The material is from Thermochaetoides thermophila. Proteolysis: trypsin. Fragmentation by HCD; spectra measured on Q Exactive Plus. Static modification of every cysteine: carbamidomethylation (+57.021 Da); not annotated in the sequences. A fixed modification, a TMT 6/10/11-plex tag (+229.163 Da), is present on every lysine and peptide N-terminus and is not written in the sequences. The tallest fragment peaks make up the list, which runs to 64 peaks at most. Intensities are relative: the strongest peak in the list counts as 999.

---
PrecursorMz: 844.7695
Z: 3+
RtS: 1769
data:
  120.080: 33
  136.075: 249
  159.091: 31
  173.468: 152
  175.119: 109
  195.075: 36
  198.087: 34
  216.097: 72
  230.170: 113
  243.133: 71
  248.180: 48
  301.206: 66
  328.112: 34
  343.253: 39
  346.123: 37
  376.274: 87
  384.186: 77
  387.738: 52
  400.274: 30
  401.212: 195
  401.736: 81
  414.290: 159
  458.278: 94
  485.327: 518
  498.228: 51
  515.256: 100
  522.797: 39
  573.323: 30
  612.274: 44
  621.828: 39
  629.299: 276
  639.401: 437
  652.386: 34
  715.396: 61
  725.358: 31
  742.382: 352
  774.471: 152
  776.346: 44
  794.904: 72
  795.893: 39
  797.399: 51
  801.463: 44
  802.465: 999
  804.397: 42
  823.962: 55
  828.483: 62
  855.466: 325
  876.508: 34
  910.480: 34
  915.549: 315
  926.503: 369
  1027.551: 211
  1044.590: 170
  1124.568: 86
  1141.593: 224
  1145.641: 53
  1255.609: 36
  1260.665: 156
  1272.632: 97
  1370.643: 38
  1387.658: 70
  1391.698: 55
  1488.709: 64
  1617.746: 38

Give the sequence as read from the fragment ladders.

Precursor (3+) at m/z 844.7695: neutral mass 2531.287 Da.

In the y series, reading runs from the C-terminus and begins at water plus a proton (19.018):
y1 175.119: +156.101 = R
y3 401.212: +226.093 = possibly E + P (order not shown)
y4 515.256: +114.044 = N
y5 629.299: +114.043 = N
y6 742.382: +113.083 = L/I
y7 855.466: +113.084 = L/I
y8 926.503: +71.037 = A
y9 1027.551: +101.048 = T
y10 1141.593: +114.042 = N
y11 1272.632: +131.039 = M
y12 1387.658: +115.026 = D
y13 1488.709: +101.051 = T
y14 1617.746: +129.037 = E
Last y -> MH+ (whole peptide): 914.55 = residues not identified by this step

In the b series, reading runs from the N-terminus and begins at a proton (1.007):
b1 301.206: +300.199 = A with the terminal +229.16
b2 414.290: +113.084 = L/I
b3 485.327: +71.037 = A
b5 639.401: +154.074 = possibly G + P (order not shown)
b6 802.465: +163.064 = Y
b7 915.549: +113.084 = L/I
b8 1044.590: +129.041 = E
b9 1145.641: +101.051 = T
b10 1260.665: +115.024 = D
b11 1391.698: +131.033 = M

Putting the steps together: ALA<154.074>YLETDMNTALLNN<226.093>R. This is not a full sequence. I and L are not distinguished.

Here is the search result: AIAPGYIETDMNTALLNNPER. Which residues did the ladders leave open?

PG weighs 154.074, for the gap of 154.074.
PE weighs 226.095, for the gap of 226.093.
Calculated mass 2531.289 Da; observed 2531.287 Da.

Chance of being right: 99%
Peak annotations: 175.119 y1 | 401.212 y3 | 515.256 y4 | 629.299 y5 | 742.382 y6 | 855.466 y7 | 926.503 y8 | 1027.551 y9 | 1141.593 y10 | 1272.632 y11 | 1387.658 y12 | 1488.709 y13 | 1617.746 y14 | 301.206 b1 | 414.290 b2 | 485.327 b3 | 639.401 b5 | 802.465 b6 | 915.549 b7 | 1044.590 b8 | 1145.641 b9 | 1260.665 b10 | 1391.698 b11 | 384.186 y3-17 | 498.228 y4-17 | 612.274 y5-17 | 725.358 y6-17 | 1124.568 y10-17 | 1255.609 y11-17 | 1370.643 y12-17 | 774.471 a6 | 198.087 internal-NT-18 | 216.097 internal-NT | 243.133 internal-IE | 328.112 internal-ETD-18 | 346.123 internal-ETD | 136.075 imm(Y) | 230.170 intact tag